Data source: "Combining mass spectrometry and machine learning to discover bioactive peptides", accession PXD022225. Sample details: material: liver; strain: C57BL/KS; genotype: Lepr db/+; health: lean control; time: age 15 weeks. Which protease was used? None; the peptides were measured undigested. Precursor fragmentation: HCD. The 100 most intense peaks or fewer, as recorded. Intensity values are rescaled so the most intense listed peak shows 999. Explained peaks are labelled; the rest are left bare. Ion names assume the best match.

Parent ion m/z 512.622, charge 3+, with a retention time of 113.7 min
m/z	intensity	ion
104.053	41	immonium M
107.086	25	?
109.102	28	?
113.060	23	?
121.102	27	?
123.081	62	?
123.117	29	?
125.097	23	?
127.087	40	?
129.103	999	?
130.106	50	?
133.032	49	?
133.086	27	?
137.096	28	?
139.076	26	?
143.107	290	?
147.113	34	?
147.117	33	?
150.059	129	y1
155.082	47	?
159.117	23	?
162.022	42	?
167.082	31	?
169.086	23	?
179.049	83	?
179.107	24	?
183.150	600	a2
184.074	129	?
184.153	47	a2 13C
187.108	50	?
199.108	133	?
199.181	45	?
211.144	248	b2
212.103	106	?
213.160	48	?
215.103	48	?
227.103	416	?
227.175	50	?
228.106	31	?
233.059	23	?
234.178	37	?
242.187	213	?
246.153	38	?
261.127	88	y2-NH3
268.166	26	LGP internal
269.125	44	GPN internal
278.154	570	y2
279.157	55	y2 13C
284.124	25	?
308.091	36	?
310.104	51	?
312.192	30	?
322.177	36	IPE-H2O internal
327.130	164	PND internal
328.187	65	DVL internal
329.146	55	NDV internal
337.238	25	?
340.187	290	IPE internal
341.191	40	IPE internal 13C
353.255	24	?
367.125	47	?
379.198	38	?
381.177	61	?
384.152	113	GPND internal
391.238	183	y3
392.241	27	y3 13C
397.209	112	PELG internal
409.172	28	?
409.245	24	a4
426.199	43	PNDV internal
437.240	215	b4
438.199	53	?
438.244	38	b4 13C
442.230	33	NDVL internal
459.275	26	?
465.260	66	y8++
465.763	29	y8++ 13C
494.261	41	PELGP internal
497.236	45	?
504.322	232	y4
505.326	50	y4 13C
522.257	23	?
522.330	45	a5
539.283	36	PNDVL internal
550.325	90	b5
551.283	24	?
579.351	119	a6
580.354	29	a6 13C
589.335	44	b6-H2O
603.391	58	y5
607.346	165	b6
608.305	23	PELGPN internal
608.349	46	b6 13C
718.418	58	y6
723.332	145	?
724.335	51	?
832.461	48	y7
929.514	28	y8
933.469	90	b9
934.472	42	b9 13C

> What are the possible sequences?
PIPELGPNDVLLKM (prob. 0.98)